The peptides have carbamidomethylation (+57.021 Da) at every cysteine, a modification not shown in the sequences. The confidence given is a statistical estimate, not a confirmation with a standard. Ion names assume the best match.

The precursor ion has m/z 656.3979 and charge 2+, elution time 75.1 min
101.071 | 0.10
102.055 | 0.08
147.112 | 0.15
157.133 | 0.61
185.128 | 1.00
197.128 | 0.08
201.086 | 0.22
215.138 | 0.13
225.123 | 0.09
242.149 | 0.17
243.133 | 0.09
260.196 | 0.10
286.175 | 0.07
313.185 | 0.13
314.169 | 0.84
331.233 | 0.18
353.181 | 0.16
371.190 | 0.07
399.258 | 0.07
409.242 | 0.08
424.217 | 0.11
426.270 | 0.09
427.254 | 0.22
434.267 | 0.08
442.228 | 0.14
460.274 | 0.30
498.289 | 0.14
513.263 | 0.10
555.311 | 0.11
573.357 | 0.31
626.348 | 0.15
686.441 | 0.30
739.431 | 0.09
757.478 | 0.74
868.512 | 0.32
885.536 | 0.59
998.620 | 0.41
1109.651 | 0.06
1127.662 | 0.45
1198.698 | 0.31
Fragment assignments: 101.07 imm. Q | 102.06 imm. E | 147.11 y1+ | 157.13 a2+ | 185.13 b2+ | 201.09 int AE | 215.14 int EL-CO | 225.12 int EL-H2O | 242.15 int LQ | 243.13 int EL | 260.20 y2+ | 286.18 a3+ | 313.19 int LQA | 314.17 b3+ | 331.23 y3+ | 353.18 int ELQ-H2O | 371.19 int ELQ | 399.26 a4+ | 409.24 b4-H2O+ | 426.27 int LQAL | 427.25 b4+ | 434.27 y8-H2O++ | 442.23 int AELQ | 460.27 y4+ | 555.31 b5+ | 573.36 y5+ | 626.35 b6+ | 686.44 y6+ | 739.43 b7+ | 757.48 y7+ | 868.51 y8-NH3+ | 885.54 y8+ | 998.62 y9+ | 1109.65 y10-H2O+ | 1127.66 y10+ | 1198.70 y11+
Proposed sequence: IAELQALIEALK (high, 99%)
Modified residues: none
Chemical formula: C60H106N14O18
Calculated mass: 1310.7810 Da
Precursor mass error: +0.2 ppm
Bonds covered: 11 of 11
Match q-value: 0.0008
Source protein: Major antigen-like (LOC116302483, A0A6P8IMP2)
Position in protein: 1855-1866
Order not fixed by the main ion series: none

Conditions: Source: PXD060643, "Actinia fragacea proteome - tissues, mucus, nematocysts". The sample under study is from Actinia fragacea. The peptides come from proteins digested with trypsin. The mass spectrometer used for acquisition was Q Exactive HF.